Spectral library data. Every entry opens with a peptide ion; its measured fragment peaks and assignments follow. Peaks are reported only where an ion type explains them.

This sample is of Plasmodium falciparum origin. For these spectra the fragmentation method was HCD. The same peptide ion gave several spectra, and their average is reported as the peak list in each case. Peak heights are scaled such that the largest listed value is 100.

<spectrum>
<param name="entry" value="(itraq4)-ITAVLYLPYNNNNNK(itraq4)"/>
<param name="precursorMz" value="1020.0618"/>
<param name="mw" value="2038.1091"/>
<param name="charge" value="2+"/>
<mass>136.076 145.109 229.096 258.194 291.216 359.242 405.259 430.280 501.354 519.302 529.349 633.346 642.434 747.390 805.496</mass>
<RelativeIntensity>82 48 33 25 99 15 33 95 17 23 100 18 63 16 14</RelativeIntensity>
<ion>"immonium Y" "intact tag" "internal-NN" "b1" "y1" "b2" "y2" "b3" "a4" "y3" "b4" "y4" "b5" "y5" "b6"</ion>
</spectrum>
Posterior probability: 0.99

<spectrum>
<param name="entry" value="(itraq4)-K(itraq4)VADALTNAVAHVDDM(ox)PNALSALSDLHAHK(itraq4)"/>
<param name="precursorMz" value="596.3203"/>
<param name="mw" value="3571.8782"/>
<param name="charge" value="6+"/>
<mass>110.072 145.108 209.104 212.104 272.161 291.216 318.690 351.724 375.232 387.243 428.275 443.785 476.262 485.304 494.311 499.313 532.804 542.326 551.331 568.323 586.850 603.665 611.839 636.374 652.677 668.382 702.442 773.480 904.995 951.517</mass>
<RelativeIntensity>46 15 21 43 16 98 23 100 21 60 81 39 38 34 19 70 39 23 48 30 62 66 90 41 14 16 21 25 30 20</RelativeIntensity>
<ion>"immonium H" "intact tag" "internal-AH" "internal-PN" "internal-ALS" "y1" "y4^2+" "b4^2+" "y5^2+" "b5^2+" "y2" "b6^2+" "y7^2+" "b7-H2O^2+" "b7^2+" "y3" "y8^2+" "b8-H2O^2+" "b8^2+" "y9^2+" "b9^2+" "b15^3+" "y10^2+" "y4" "b16^3+" "y11^2+" "b4" "b5" "b15^2+" "y7"</ion>
</spectrum>
Posterior probability: 0.98

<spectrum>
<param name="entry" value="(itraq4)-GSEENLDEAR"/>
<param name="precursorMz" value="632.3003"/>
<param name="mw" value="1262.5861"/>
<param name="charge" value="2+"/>
<mass>102.055 145.109 158.093 174.136 175.120 202.131 229.131 246.157 261.170 289.164 375.200 390.213 418.208 490.227 547.251 603.314 623.297 623.791 661.294 717.356 774.379 846.399 889.407 975.440 1018.449 1062.475</mass>
<RelativeIntensity>14 19 17 17 60 21 13 100 9 16 80 15 40 12 34 11 31 24 48 29 20 25 54 11 19 30</RelativeIntensity>
<ion>"immonium E" "intact tag" "y1-NH3" "a1" "y1" "b1" "y2-NH3" "y2" "a2" "b2" "y3" "a3" "b3" "y4" "b4" "y5" "p-H2O^2+" "p-NH3^2+" "b5" "y6" "b6" "y7" "b7" "y8" "b8" "y9"</ion>
</spectrum>
Posterior probability: 0.99

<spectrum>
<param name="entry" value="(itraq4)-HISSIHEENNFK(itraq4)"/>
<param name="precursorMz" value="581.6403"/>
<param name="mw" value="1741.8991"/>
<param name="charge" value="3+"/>
<mass>110.071 410.232 438.280 474.754 531.258 539.274 551.300 552.323 575.636 575.964 664.389 666.369 682.398 731.369 795.407 924.453</mass>
<RelativeIntensity>84 74 18 54 43 28 14 17 45 100 51 40 29 31 45 69</RelativeIntensity>
<ion>"immonium H" "b6^2+" "y2" "b7^2+" "y7^2+" "b8^2+" "b4-H2O" "y3" "p-H2O^3+" "p-NH3^3+" "b5-H2O" "y4" "b5" "y11^2+" "y5" "y6"</ion>
</spectrum>
Posterior probability: 0.99

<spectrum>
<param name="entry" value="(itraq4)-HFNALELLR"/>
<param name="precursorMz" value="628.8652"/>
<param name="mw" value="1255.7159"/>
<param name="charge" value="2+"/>
<mass>110.072 145.108 158.092 175.119 271.177 282.169 288.204 401.288 543.281 614.318 643.414 714.454 828.496 856.444 969.535 975.564</mass>
<RelativeIntensity>30 30 7 46 8 17 12 15 9 13 8 15 39 18 7 100</RelativeIntensity>
<ion>"immonium H" "intact tag" "y1-NH3" "y1" "y2-NH3" "b1" "y2" "y3" "b3" "b4" "y5" "y6" "y7" "b6" "b7" "y8"</ion>
</spectrum>
Posterior probability: 0.99

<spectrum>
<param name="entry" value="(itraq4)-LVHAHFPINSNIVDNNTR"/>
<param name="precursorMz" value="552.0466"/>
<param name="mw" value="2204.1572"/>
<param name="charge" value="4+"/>
<mass>110.072 145.109 175.120 183.150 202.083 211.145 230.079 258.195 276.168 325.189 351.714 357.264 425.249 473.775 487.229 494.324 504.255 526.265 530.318 565.362 587.340 602.256 619.283 621.850 630.856 674.430 687.878 702.421 718.352 821.496 831.436 849.491</mass>
<RelativeIntensity>24 10 20 28 14 13 10 10 11 19 54 9 69 20 9 19 61 9 30 29 27 10 100 17 10 12 20 28 74 11 10 27</RelativeIntensity>
<ion>"immonium H" "intact tag" "y1" "internal-PI-CO" "internal-NS" "internal-PI" "internal-DN" "b1" "y2" "internal-PIN" "b5^2+" "b2" "b6^2+" "b7^2+" "y4-NH3" "b3" "y4" "internal-PINSN" "b8^2+" "b4" "b9^2+" "y5-NH3" "y5" "b10-H2O^2+" "b10^2+" "a5" "b11^2+" "b5" "y6" "a6" "y7" "b6"</ion>
</spectrum>
Posterior probability: 0.99